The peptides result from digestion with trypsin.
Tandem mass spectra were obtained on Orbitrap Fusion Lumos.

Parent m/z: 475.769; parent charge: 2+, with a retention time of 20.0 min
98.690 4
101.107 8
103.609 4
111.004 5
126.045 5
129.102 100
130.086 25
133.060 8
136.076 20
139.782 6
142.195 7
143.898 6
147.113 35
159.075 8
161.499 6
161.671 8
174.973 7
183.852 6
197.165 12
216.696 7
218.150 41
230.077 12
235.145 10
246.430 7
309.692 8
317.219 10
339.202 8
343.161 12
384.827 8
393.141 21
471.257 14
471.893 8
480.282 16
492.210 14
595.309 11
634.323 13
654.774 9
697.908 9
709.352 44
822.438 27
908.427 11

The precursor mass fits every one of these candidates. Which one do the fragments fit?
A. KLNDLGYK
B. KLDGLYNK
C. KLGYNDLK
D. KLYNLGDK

The answer is A, KLNDLGYK.

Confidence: 0.99
Assigned peaks: y1-H2O (129.102), y6 (709.352), y1 (147.113), y7 (822.438), y1-NH3 (130.086), Imm-Y (136.076), y4 (480.282), b4 (471.257), int(LND) (343.161), y5 (595.309), b3-NH3 (339.202), a1 (101.107)